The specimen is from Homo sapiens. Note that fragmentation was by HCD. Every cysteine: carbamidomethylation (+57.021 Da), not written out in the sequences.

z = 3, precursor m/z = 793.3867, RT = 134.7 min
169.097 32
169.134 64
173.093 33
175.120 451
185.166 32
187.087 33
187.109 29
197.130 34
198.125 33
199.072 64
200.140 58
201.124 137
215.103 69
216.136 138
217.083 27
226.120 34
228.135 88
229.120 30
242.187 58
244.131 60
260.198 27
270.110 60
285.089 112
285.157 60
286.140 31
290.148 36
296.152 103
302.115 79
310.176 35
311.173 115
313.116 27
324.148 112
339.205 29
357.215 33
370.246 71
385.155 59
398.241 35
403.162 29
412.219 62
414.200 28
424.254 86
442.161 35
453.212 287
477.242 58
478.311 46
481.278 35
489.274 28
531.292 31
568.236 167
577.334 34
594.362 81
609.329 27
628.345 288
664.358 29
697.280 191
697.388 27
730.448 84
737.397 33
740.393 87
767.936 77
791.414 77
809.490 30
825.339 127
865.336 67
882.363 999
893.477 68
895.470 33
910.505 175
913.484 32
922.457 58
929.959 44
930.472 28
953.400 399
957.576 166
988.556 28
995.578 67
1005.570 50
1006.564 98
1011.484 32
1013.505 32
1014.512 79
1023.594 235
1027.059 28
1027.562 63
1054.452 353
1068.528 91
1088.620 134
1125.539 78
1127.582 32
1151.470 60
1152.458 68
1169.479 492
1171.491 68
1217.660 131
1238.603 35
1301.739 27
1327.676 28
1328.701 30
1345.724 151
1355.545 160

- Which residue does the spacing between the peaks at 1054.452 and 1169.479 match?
  The observed gap, 115.027, agrees with the residue mass of aspartate (D), 115.027.

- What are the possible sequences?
  VDSKPVNLGLWDTAGQEDYDR
Confidence in the match: secure, 99%
Competing matches: nothing close

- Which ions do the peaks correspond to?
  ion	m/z
y7	882.36
y10	1169.48
y1	175.12
y8	953.40
y9	1054.45
y3	453.21
b10	1023.59
y5	697.28
b9	910.51
y4	568.24
y11	1355.55
int SK	216.14
y6	825.34
int PVN	311.17
b10-NH3	1006.56
int NL	228.14
b7	740.39
int PVNL	424.25
int PVNLGL	594.36
int WD	302.12
b2	215.10
y10-NH3	1152.46
b9-NH3	893.48
y7-NH3	865.34
int PV-CO	169.13
int DT-H2O	199.07
b4-H2O	412.22
int NLG	285.16
y10-H2O	1151.47
int WDT-H2O	385.16
int NL-CO	200.14
b10-H2O	1005.57
y2	290.15
int NLGL	398.24
int PVNLG	481.28
int PV	197.13
int SK-H2O	198.13
int TA	173.09
a2	187.11
int WDT	403.16
b6-NH3	609.33
int DT	217.08

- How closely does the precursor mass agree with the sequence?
  Computed m/z 793.3801, giving +8.3 ppm error.